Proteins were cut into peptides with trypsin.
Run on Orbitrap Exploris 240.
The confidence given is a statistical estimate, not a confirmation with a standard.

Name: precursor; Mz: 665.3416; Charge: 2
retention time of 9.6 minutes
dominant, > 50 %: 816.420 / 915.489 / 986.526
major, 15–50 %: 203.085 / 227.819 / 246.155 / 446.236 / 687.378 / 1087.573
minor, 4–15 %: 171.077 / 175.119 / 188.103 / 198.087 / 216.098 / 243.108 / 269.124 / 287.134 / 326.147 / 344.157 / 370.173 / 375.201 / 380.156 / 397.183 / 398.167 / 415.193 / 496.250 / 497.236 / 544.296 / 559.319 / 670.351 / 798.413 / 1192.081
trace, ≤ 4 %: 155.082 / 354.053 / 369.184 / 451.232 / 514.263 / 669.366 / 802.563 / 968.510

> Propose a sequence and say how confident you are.
1) GANTAVEQIAEAR: 0.99

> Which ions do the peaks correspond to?
y8 = 915.489; y7 = 816.420; y9 = 986.526; y6 = 687.378; y10 = 1087.573; y4 = 446.236; y2 = 246.155; y5 = 559.319; int. NT = 216.098; b4-H2O = 326.147; b5-H2O = 397.183; int. ANT-H2O = 269.124; b4 = 344.157; int. NT-CO = 188.103; b3 = 243.108; int. NT-H2O = 198.087; y3 = 375.201; y7-H2O = 798.413; b5 = 415.193; y1 = 175.119; y6-NH3 = 670.351; b6-NH3 = 497.236; b6-H2O = 496.250; b5-NH3 = 398.167; y10^2 = 544.296; int. ANT = 287.134; y9-H2O = 968.510; y6-H2O = 669.366; b6 = 514.263

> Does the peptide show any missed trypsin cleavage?
None were missed.